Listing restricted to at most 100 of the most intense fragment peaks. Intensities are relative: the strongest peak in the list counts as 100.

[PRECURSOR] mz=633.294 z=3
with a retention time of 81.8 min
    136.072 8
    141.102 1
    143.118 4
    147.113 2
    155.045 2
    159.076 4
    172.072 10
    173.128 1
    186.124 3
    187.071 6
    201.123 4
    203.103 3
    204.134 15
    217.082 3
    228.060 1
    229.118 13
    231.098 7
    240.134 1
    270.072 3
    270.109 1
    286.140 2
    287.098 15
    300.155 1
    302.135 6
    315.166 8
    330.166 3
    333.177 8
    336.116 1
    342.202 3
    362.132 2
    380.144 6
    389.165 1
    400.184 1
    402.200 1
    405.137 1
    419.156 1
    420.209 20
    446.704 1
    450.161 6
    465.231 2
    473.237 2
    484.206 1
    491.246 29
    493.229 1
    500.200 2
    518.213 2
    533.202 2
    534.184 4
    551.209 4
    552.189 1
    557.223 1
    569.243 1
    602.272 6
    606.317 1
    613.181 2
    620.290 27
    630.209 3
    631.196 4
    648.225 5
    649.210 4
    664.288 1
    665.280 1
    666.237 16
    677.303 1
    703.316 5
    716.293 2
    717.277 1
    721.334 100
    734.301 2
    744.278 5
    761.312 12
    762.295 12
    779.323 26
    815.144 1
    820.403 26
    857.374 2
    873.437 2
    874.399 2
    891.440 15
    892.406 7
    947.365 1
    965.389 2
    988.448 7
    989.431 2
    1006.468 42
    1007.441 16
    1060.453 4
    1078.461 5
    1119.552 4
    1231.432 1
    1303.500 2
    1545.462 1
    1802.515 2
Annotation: 147.113 y(1) +K | 204.134 y(2) +G | 333.177 y(3) +E | 420.209 y(4) +S | 491.246 y(5) +A | 620.290 y(6) +E | 721.334 y(7) +T | 820.403 y(8) +V | 891.440 y(9) +A | 1006.468 y(10) +D | 1119.552 y(11) +I | 172.072 b(2) +NG | 287.098 b(3) +D | 450.161 b(4) +Y | 551.209 b(5) +T | 666.237 b(6) +D | 779.323 b(7) +L | 892.406 b(8) +I | 1078.461 b(10) +DA | 186.124 y(2)-18 | 315.166 y(3)-18 | 402.200 y(4)-18 | 473.237 y(5)-18 | 602.272 y(6)-18 | 302.135 y(6)-17^2+ | 873.437 y(9)-18 | 988.448 y(10)-18 | 155.045 b(2)-17 | 270.072 b(3)-17 | 533.202 b(5)-18 | 534.184 b(5)-17 | 648.225 b(6)-18 | 649.210 b(6)-17 | 761.312 b(7)-18 | 762.295 b(7)-17 | 874.399 b(8)-18 | 1060.453 b(10)-18 | 159.076 int(AS) | 173.128 int(VT-28) | 187.071 int(DA) | 201.123 int(VT) | 203.103 int(TE-28) | 217.082 int(TD) | 229.118 int(DL) | 231.098 int(TE) | 286.140 int(DAV) | 300.155 int(IDA) | 330.166 int(TDL) | 336.116 int(GDY) | 342.202 int(DLI) | 362.132 int(DYT-18) | 380.144 int(DYT) | 389.165 int(TEAS) | 493.229 int(YTDL)
Proposed peptide: NGDYTDLIDAVTEASEGK [0.99]
Formula: C79H124N20O34; Calculated mass: 1896.8589 Da; Explained intensity: 85%; Cleavages seen: 16 of 17; Protein match: Uncharacterized protein (SMACR_04197, A0A8S8ZMU5); Position in protein: 182-199; Protein's organism: Sordaria macrospora; Neutral mass: 1896.860 Da

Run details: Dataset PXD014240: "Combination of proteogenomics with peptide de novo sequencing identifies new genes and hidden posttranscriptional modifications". Sample: Sordaria macrospora. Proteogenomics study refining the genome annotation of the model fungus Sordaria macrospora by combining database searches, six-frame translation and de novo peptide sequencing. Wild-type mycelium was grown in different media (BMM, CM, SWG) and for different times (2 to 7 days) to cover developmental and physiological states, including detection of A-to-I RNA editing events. Protease: trypsin.